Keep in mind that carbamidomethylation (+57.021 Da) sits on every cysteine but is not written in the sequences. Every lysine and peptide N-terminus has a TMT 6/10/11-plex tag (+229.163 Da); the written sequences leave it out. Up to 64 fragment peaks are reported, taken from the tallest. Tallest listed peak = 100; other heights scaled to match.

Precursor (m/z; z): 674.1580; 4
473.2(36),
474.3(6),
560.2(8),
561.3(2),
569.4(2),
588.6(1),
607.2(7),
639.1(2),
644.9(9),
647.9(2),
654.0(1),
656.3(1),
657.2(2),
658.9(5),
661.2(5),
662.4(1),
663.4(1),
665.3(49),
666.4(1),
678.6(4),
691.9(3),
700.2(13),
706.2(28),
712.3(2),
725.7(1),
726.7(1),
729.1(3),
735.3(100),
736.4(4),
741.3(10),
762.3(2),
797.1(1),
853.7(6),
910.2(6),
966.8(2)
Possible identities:
1) ELTLMALHMIPLILLTTSPK - 0.99
Precursor error: -0.4 ppm | Bond coverage: 7 of 19 | Neutral mass: 2692.603 Da | Residues whose order the peaks leave open: E1-L2, T3-I10, P11-I13, L15-T16, P19-K20
Matched peaks:
473.2(36) [y2],
474.3(6) [y2 iso1],
560.2(8) [y3],
561.3(2) [y3 iso1],
569.4(2) [?],
588.6(1) [?],
607.2(7) [?],
639.1(2) [?],
644.9(9) [?],
647.9(2) [?],
654.0(1) [?],
656.3(1) [?],
657.2(2) [?],
658.9(5) [?],
661.2(5) [y4],
662.4(1) [y4 iso1],
663.4(1) [?],
665.3(49) [?],
666.4(1) [?],
678.6(4) [?],
691.9(3) [b10^2],
700.2(13) [?],
706.2(28) [?],
712.3(2) [?],
725.7(1) [?],
726.7(1) [?],
729.1(3) [?],
735.3(100) [?],
736.4(4) [?],
741.3(10) [y18^3],
762.3(2) [?],
797.1(1) [?],
853.7(6) [b13^2],
910.2(6) [b14^2],
966.8(2) [?]

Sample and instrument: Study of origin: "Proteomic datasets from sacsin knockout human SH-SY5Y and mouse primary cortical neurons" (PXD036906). Sample: Mus musculus. Digestion: trypsin. Fragmentation used: CID. Expect fragment mass errors of up to 0.5 m/z.